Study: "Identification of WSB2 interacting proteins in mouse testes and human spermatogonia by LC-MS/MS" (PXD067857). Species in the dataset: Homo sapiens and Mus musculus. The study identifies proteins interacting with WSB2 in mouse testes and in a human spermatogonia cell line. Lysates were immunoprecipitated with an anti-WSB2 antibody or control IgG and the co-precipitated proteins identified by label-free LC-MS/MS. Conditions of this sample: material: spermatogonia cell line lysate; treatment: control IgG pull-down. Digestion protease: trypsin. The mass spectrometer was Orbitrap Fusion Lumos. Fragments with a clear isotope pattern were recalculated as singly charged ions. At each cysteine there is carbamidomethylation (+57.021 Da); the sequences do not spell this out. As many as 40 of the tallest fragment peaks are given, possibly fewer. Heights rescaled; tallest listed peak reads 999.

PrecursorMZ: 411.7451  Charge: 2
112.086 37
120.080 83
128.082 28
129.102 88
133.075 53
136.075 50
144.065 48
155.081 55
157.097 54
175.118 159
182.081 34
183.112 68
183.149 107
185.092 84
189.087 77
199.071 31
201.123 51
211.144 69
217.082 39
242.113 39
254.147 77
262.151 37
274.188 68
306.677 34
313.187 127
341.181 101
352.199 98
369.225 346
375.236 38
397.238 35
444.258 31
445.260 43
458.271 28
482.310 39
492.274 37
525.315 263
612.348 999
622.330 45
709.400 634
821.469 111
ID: IPPGVPSR (probable, 95%)
Formula: C37H63N11O10
Calculated mass: 821.4759 Da
Intensity explained: 56%
Bonds covered: 5 of 7
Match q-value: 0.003
Fragment matches:
* 112.086 = immonium R-NH3
* 129.102 = int. GV-CO
* 155.081 = int. PG
* 157.097 = int. GV
* 175.118 = y1
* 183.149 = a2
* 185.092 = int. PS
* 211.144 = b2
* 262.151 = y2
* 306.677 = y6²⁺
* 341.181 = int. GVPS
* 458.271 = y4
* 612.348 = y6
* 709.400 = y7